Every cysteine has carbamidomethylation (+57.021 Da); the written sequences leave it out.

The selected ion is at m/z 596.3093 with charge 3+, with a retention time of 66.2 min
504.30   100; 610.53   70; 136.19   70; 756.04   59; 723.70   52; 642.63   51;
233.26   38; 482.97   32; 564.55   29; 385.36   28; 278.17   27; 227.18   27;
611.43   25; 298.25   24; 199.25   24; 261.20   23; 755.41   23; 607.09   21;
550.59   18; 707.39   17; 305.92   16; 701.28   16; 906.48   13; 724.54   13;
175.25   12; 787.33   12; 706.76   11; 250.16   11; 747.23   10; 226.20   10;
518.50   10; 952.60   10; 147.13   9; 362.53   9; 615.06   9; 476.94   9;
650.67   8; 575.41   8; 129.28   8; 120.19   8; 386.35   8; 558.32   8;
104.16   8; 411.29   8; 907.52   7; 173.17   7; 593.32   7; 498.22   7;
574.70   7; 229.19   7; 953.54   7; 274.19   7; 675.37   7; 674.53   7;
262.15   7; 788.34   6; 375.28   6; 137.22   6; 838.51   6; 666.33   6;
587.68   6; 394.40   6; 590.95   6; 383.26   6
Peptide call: YNPEALM(+15.99)NDLPKPLR
ID confidence: almost certain, 99%
Modified residues: oxidation on M7 | Mass error: -1.3 ppm | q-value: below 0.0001
What each peak is: 504.30 (b4) | 610.53 (y5) | 136.19 (imm. Y) | 723.70 (y6) | 642.63 (y11++) | 385.36 (y3) | 278.17 (b2) | 611.43 (y5 isotope) | 261.20 (b2-NH3) | 755.41 (y13++) | 607.09 (y10++) | 550.59 (y9++) | 305.92 (y5++) | 724.54 (y6 isotope) | 175.25 (y1) | 250.16 (a2) | 952.60 (y8) | 362.53 (y6++) | 476.94 (y8++) | 575.41 (b5) | 386.35 (y3 isotope) | 558.32 (b5-NH3) | 953.54 (y8 isotope) | 375.28 (b3) | 838.51 (y7)

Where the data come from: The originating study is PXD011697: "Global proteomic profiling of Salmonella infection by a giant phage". Cells pelleted, boiled in SDS buffer, separated on 12% SDS-PAGE, each lane cut into six slices, reduced (TCEP), alkylated (iodoacetamide), trypsin digested in gel; HPLC-ESI-MS/MS on Orbitrap Fusion Lumos. Experimental condition: organism: Salmonella enterica serovar Typhimurium; material: cells; medium: M9CA medium with glucose. Digestion: trypsin. Mass spectrometer: Orbitrap Fusion Lumos. The fragment scans are low resolution (about ±0.5 m/z).